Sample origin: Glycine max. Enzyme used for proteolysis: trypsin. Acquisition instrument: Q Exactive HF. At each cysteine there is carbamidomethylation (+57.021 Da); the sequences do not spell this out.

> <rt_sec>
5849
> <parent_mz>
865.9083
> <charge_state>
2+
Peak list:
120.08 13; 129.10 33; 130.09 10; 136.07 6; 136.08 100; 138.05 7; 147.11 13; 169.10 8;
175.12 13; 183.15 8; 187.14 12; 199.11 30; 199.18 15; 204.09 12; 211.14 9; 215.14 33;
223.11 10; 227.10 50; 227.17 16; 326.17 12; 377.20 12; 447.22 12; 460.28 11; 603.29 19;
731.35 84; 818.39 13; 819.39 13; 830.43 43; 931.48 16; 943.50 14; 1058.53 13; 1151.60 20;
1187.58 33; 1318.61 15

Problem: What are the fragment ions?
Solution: 175.12: y1, 377.20: y3, 603.29: y5, 731.35: y7, 830.43: y8, 943.50: y9, 1058.53: y10, 1187.58: y11, 1318.61: y12, 169.10: b2-H2O

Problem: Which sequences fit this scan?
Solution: VSPEMEDLVGAPEMAR (confidence 0.99)

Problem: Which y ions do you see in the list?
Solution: y1, y3, y5, y7, y8, y9, y10, y11 and y12.

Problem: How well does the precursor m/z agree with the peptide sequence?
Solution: +0.3 ppm, based on a calculated m/z of 865.9080.

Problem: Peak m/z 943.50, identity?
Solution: m/z 943.50 is assigned as y9, that is, the last 9 residues (LVGAPEMAR), charge 1+.